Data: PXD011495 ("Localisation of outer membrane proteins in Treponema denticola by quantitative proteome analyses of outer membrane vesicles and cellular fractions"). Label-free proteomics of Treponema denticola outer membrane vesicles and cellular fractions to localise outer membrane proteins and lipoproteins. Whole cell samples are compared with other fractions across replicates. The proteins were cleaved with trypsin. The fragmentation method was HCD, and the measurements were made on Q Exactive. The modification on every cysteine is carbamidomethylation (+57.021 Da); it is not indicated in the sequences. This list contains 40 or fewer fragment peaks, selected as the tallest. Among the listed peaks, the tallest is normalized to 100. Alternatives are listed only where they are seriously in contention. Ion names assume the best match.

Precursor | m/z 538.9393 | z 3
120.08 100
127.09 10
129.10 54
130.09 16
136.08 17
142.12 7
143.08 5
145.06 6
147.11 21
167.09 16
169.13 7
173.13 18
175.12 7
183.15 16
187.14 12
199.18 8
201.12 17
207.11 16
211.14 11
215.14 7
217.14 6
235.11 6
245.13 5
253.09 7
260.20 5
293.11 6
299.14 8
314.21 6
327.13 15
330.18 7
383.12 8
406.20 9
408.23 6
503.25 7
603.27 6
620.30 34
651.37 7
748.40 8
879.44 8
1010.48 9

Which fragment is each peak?
120.08 imm. F
129.10 y1-H2O+
620.30 y5+
147.11 y1+
130.09 y1-NH3+
327.13 internal PDN
1010.48 y8+
748.40 y6+
879.44 y7+
408.23 y3+
603.27 y5-NH3+
314.21 internal SLI
145.06 b2+

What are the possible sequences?
1) GSFSLIMMKPDNFK (99%)

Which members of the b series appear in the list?
b2.

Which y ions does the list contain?
y1, y3, y5, y6, y7 and y8.

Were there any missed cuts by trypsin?
The peptide contains none.

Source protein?
diguanylate cyclase (TDE_2726, Q73J50), residues 185 to 198.